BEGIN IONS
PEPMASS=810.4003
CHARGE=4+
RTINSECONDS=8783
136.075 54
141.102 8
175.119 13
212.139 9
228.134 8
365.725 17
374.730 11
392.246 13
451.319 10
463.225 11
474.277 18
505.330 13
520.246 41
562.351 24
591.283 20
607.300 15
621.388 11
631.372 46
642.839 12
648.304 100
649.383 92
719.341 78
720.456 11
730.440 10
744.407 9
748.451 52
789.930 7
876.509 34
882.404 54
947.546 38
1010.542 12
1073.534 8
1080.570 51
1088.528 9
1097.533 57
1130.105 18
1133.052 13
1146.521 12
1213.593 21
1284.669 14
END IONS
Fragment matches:
y1 +R	175.119
y5	463.225
y6 +G	520.246
y7 +A	591.283
y8 +G	648.304
y9 +A	719.341
y10 +Y	882.404
y24++	1146.521
b1 +[TMTpro]-S	392.246
b2 +L	505.330
b3 +G	562.351
b4 +S	649.383
b5 +V	748.451
b6 +Q	876.509
b7 +A	947.546
b13++	789.930
b18++	1010.542
y24-H3PO4++	1097.533
y25-H3PO4++	1133.052
b4-H2O	631.372
b5-H2O	730.440
b20-H3PO4++	1080.570
b21-H3PO4++	1130.105
a4	621.388
a5	720.456
internal VQ	228.134
imm(Y)	136.075
Peptide candidates:
- [TMTpro]-SLGSVQAPSYGARPVSSAAS[Phospho]VYAGAGGSGSR - 65%
- [TMTpro]-SLGSVQAPSYGARPVSS[Phospho]AASVYAGAGGSGSR - 15%
- [TMTpro]-SLGSVQAPSYGARPVS[Phospho]SAASVYAGAGGSGSR - 15%
Protein match: Keratin, type I cytoskeletal 18 (KRT18, P05783)
Protein positions: 15-45

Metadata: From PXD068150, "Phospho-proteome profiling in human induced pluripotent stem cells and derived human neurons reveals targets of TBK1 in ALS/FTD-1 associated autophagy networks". The sample was obtained from Homo sapiens. Sample conditions: method: TMTpro 18-plex, Orbitrap HCD MS2. Protease: trypsin. Note that fragmentation was by HCD.